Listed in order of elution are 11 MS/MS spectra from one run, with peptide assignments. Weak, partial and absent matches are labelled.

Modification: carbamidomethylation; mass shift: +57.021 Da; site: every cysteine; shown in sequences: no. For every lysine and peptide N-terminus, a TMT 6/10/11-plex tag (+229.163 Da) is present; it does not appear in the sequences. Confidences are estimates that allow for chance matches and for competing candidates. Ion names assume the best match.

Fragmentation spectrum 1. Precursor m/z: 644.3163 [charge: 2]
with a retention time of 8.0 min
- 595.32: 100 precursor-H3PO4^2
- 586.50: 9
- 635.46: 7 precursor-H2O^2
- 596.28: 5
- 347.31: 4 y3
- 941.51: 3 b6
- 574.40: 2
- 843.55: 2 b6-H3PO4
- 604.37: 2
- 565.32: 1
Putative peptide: RS[+79.9663]SSVDTAR
Confidence: 20%
Close rivals: RSSS[+79.9663]VDTAR [20%]; RSS[+79.9663]SVDTAR [20%]
Too few site-determining ions to place the modification firmly.

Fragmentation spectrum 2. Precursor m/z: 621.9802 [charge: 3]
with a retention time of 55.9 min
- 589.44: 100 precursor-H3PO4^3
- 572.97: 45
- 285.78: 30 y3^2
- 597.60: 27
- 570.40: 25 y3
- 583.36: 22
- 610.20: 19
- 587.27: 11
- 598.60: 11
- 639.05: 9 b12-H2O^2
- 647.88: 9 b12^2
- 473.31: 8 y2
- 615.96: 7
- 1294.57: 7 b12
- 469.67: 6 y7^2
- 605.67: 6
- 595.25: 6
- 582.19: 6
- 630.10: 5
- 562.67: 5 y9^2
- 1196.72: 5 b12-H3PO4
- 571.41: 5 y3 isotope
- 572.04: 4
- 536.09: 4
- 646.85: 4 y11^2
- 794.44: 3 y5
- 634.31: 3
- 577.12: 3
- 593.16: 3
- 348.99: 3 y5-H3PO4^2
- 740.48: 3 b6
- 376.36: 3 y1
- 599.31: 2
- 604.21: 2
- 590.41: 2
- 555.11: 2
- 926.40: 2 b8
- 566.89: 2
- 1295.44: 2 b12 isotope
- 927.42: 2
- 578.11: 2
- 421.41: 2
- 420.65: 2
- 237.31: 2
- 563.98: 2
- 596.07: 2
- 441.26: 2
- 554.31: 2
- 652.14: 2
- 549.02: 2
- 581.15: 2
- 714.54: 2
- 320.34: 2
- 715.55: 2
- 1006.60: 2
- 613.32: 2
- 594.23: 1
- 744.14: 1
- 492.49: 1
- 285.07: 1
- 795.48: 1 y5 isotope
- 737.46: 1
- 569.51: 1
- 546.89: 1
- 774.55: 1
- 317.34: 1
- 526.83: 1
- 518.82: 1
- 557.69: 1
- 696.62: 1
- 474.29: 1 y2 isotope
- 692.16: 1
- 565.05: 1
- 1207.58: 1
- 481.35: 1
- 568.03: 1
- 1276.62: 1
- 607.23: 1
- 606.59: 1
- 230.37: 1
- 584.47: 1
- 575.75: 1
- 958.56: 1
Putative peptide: SPGTPAGEGSGS[+79.9663]PPK
Confidence: 55%
Close rivals: SPGTPAGEGS[+79.9663]GSPPK [45%]
Too few site-determining ions to place the modification firmly.
Taxon: Mus musculus

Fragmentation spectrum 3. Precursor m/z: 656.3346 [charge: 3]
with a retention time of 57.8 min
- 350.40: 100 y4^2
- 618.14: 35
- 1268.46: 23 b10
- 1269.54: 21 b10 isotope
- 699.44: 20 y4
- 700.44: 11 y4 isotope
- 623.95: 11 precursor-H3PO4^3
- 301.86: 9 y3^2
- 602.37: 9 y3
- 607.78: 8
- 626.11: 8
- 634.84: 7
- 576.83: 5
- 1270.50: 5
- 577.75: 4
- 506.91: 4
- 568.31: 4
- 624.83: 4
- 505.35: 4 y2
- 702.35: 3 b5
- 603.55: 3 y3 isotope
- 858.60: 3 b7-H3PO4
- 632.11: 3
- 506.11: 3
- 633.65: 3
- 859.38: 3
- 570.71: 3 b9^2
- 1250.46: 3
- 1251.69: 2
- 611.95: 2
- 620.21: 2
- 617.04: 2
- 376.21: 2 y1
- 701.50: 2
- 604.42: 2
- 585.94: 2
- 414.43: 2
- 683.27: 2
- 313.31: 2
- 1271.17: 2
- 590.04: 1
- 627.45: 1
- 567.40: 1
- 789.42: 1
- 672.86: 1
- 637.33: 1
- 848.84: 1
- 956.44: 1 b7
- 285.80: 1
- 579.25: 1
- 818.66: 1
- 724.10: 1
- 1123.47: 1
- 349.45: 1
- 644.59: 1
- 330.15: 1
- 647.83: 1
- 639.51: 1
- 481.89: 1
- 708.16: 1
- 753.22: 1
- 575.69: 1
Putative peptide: GTSQVSS[+79.9663]PSQPPEK
Confidence: 95%
Precursor error: +0.3 ppm | Taxon: Mus musculus

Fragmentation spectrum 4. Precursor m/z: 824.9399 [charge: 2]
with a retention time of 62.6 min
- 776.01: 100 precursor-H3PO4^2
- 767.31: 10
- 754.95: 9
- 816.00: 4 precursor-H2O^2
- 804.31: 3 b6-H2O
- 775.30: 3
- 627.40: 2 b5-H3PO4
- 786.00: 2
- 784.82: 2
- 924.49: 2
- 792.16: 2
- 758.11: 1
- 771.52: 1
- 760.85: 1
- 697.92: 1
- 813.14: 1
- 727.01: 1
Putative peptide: GLASS[+79.9663]PTGGALRPR
Confidence: 45%
Close rivals: GLAS[+79.9663]SPTGGALRPR [10%]
Too few site-determining ions to place the modification firmly.

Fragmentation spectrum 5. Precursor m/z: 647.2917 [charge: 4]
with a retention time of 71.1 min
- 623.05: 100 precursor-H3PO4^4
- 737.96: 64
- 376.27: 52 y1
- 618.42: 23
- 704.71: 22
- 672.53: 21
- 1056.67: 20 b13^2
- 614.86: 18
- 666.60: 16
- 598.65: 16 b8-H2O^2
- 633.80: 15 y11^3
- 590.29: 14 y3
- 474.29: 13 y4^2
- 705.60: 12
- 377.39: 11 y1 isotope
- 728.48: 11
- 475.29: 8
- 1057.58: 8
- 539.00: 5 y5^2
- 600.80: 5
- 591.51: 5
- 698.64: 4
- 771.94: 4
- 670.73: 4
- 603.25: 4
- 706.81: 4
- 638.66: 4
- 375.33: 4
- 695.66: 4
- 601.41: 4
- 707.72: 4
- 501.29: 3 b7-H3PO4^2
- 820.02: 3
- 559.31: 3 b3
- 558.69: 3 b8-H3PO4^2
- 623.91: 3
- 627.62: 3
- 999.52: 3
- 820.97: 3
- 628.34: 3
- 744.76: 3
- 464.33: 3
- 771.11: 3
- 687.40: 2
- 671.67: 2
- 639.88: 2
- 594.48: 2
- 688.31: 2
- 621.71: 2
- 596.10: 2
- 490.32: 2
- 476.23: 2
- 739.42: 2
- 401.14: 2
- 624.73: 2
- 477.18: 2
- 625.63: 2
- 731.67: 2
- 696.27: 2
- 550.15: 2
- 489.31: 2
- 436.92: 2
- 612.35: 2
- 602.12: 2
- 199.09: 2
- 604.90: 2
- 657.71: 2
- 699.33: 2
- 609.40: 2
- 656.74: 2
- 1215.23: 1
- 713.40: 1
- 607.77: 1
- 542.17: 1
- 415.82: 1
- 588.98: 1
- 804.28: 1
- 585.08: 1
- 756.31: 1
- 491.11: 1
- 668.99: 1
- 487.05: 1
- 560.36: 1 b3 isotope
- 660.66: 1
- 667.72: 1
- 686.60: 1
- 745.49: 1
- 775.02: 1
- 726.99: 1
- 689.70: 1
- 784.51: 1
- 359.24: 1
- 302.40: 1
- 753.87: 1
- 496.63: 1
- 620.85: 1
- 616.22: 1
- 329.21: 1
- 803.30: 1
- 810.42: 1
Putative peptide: NSQEDS[+79.9663]EDS[+79.9663]EEKDVK
Confidence: 98%
Precursor error: -0.6 ppm | Taxon: Mus musculus

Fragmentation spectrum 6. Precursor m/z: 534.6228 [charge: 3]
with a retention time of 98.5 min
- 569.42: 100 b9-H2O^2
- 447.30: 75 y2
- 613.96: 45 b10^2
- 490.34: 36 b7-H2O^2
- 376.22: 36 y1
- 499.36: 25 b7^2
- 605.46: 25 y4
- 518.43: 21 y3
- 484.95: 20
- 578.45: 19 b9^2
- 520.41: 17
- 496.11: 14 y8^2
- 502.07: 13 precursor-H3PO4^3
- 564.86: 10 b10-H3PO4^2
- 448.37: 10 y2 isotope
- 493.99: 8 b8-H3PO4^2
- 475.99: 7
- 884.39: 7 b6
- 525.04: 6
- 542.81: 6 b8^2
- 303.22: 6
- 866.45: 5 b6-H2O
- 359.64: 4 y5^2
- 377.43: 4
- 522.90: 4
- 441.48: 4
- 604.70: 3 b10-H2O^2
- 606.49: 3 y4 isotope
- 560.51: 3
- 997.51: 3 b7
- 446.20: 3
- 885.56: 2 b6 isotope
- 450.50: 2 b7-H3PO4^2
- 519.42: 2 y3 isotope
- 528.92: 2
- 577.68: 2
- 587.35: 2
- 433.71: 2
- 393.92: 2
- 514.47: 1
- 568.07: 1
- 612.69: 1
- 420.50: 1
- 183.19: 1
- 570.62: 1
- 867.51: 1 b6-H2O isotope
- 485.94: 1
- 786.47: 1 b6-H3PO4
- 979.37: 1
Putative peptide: TIS[+79.9663]DGTISAAK
Confidence: 60%
Close rivals: T[+79.9663]ISDGTISAAK [40%]
Too few site-determining ions to place the modification firmly.
Taxon: Mus musculus

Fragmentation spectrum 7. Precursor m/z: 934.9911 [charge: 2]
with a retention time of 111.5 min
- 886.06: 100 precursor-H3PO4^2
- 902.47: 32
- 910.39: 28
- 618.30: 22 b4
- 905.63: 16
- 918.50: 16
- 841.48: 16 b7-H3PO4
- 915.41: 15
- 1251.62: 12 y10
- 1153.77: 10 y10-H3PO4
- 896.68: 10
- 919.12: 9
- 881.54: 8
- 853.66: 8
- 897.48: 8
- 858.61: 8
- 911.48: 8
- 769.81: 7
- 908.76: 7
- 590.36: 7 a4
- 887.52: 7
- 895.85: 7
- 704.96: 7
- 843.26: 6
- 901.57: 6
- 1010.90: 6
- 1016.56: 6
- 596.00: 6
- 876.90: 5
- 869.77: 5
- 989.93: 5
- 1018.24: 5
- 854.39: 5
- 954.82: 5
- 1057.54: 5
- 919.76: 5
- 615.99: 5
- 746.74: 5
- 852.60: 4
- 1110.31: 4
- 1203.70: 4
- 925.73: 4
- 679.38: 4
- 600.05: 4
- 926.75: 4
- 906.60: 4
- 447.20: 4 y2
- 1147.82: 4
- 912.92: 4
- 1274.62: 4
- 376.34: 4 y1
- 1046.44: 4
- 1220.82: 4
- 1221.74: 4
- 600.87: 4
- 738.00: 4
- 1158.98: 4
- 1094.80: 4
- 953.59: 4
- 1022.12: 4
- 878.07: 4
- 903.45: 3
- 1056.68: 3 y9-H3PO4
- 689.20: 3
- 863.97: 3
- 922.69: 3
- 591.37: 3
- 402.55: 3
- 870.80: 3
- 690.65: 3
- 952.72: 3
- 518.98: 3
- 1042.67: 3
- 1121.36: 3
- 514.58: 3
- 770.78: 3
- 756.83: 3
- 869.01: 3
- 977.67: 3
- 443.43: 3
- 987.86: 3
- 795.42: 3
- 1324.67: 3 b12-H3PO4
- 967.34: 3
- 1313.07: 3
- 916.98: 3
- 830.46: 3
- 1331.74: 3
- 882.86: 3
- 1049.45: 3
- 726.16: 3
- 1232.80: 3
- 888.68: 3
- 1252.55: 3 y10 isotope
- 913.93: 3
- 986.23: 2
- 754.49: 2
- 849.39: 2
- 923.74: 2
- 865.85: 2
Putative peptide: DSSVPGS[+79.9663]PSSIVAK
Confidence: 50%
Close rivals: DSSVPGSPS[+79.9663]SIVAK [30%]; DSSVPGSPSS[+79.9663]IVAK [15%]
Too few site-determining ions to place the modification firmly.
Taxon: Mus musculus

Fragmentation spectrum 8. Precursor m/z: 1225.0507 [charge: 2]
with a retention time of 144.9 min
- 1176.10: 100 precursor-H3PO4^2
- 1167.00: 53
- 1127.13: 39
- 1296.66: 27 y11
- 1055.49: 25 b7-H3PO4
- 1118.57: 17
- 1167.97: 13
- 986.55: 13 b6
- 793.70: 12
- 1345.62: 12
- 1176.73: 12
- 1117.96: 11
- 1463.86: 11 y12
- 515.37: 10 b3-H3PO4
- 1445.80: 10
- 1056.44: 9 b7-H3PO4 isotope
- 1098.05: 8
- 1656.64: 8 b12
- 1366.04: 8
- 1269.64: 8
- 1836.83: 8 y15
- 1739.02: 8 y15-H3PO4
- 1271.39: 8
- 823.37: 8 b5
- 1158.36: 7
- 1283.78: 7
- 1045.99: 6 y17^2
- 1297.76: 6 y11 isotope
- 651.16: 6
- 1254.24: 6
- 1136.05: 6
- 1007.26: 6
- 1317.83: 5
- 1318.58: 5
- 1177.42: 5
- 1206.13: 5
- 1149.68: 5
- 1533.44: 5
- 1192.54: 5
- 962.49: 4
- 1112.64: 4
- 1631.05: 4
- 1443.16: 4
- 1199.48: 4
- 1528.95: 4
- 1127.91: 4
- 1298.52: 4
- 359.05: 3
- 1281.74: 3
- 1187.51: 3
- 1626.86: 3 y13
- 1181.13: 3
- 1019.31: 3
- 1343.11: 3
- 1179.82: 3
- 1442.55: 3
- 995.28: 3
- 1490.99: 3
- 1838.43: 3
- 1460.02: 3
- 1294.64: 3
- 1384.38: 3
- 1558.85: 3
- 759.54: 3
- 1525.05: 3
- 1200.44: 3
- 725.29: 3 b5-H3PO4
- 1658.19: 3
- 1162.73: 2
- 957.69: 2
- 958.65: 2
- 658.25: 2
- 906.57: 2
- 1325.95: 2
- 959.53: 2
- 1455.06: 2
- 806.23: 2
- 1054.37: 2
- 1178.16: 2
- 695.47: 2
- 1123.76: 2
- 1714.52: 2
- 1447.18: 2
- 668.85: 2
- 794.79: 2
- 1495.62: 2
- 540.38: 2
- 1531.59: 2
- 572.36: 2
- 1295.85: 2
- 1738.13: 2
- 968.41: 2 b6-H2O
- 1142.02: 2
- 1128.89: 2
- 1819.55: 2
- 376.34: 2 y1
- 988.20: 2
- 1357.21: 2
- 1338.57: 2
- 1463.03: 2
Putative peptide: ESS[+79.9663]PLYS[+79.9663]PGFSDSTSAAK
Confidence: 75%
Close rivals: ES[+79.9663]SPLYS[+79.9663]PGFSDSTSAAK [25%]
Too few site-determining ions to place the modification firmly.
Taxon: Mus musculus

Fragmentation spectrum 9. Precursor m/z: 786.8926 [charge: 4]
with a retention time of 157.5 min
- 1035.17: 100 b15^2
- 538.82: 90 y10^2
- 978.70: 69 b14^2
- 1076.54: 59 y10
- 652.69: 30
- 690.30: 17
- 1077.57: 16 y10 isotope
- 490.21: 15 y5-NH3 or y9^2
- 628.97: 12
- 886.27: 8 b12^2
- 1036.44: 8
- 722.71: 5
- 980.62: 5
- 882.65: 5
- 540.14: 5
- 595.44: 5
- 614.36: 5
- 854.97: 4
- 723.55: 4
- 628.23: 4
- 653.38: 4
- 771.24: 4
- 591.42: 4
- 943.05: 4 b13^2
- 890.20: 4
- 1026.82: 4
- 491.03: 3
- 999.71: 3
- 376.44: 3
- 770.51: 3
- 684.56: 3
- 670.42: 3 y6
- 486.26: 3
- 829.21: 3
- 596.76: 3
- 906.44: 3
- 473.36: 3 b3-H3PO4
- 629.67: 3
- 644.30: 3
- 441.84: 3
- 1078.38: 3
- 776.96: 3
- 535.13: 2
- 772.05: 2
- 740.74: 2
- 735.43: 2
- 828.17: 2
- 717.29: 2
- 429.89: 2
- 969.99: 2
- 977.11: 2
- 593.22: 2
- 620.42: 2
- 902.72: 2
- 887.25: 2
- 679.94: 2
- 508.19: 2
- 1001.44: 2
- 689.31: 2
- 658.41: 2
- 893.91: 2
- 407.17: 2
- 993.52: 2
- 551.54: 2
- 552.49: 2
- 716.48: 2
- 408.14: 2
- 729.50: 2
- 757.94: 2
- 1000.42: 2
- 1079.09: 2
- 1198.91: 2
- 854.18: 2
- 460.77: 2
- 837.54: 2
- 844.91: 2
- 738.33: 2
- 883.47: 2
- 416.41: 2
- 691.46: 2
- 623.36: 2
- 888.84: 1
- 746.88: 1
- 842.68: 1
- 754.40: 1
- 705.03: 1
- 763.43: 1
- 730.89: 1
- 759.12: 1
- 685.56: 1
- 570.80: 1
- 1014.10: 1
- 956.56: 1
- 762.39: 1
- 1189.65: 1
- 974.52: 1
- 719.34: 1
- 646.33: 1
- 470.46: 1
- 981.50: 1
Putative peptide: SS[+79.9663]STGNLLDKDDLALPPPDYGTSSR
Confidence: 30%
Close rivals: SSST[+79.9663]GNLLDKDDLALPPPDYGTSSR [25%]; SSS[+79.9663]TGNLLDKDDLALPPPDYGTSSR [25%]; S[+79.9663]SSTGNLLDKDDLALPPPDYGTSSR [15%]
Too few site-determining ions to place the modification firmly.
Taxon: Mus musculus

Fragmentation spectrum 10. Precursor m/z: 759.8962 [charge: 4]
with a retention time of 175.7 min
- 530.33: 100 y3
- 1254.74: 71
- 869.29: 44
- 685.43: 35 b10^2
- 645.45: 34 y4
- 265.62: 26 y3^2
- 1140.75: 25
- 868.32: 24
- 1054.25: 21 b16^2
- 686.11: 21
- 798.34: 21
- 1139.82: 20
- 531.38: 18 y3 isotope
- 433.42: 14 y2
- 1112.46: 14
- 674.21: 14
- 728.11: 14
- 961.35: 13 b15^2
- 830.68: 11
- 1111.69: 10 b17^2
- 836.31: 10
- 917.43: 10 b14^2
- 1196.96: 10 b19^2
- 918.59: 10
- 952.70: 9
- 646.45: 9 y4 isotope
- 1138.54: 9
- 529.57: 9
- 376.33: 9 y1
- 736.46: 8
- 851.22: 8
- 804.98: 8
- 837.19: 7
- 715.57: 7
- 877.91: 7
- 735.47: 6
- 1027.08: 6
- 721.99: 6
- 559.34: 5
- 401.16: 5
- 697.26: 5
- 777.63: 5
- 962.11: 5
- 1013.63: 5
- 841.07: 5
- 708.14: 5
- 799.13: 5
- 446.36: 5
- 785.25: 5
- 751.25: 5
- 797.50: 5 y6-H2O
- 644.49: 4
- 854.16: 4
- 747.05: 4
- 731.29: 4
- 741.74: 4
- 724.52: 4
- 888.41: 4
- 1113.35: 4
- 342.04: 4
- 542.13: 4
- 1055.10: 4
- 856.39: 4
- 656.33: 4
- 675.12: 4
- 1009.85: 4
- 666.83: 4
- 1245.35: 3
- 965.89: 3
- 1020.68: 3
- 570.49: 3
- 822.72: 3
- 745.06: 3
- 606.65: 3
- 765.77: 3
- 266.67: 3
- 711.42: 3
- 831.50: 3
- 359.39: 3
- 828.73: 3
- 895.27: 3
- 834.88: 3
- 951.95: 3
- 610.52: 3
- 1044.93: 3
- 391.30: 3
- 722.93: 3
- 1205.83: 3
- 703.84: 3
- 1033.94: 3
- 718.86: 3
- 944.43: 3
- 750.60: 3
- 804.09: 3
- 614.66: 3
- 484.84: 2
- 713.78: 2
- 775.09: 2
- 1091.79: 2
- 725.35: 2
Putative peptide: VLTPTQVMNRPSS[+79.9663]ISWDGLDPGK
Confidence: 55%
Close rivals: VLTPTQVMNRPS[+79.9663]SISWDGLDPGK [25%]; VLTPTQVMNRPSSIS[+79.9663]WDGLDPGK [15%]
Too few site-determining ions to place the modification firmly.
Taxon: Mus musculus

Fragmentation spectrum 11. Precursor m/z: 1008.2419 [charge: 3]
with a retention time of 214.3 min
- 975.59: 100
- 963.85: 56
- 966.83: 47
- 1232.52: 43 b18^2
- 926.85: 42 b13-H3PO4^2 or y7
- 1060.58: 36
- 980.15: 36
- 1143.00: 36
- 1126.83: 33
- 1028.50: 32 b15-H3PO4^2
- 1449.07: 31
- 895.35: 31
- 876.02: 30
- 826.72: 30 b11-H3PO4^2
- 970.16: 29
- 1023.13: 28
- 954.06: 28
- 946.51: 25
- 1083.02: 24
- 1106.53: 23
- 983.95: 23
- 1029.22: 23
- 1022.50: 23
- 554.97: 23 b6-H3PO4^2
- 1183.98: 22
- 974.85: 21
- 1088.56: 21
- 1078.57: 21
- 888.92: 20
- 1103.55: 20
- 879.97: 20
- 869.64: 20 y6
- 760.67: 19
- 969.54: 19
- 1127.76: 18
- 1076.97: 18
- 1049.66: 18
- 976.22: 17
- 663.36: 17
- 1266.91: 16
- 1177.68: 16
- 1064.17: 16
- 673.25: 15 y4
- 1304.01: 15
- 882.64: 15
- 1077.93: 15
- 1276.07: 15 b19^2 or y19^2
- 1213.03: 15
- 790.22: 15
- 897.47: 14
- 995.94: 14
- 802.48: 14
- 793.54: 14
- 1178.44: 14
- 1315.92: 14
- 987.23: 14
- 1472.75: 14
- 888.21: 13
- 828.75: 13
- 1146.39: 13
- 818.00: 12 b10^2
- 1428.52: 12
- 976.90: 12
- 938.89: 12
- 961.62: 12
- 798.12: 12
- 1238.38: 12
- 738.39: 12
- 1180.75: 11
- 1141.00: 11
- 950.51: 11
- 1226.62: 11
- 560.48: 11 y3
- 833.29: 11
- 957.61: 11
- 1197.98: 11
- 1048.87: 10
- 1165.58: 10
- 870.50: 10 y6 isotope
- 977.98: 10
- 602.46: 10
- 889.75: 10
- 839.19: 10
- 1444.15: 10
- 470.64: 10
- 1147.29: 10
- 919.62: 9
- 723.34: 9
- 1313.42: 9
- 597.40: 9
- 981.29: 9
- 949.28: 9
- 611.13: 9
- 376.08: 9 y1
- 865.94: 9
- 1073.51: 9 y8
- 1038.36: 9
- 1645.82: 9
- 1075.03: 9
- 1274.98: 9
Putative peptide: IEKLPS[+79.9663]ISDLDSIFGPVLSPK
Confidence: 75%
Close rivals: IEKLPSIS[+79.9663]DLDSIFGPVLSPK [15%]; IEKLPSISDLDS[+79.9663]IFGPVLSPK [5%]
Too few site-determining ions to place the modification firmly.
Taxon: Mus musculus

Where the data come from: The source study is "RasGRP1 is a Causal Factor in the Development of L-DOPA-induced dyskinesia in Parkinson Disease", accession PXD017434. Source species: Mus musculus. Experimental condition: material: striatum; treatment: L-DOPA; extract: phosphopeptide enrichment (Fe-NTA). Digestion of the proteins employed trypsin. Spectra from Orbitrap Fusion, fragmentation method CID. MS2 resolution: low (0.5 m/z tolerance).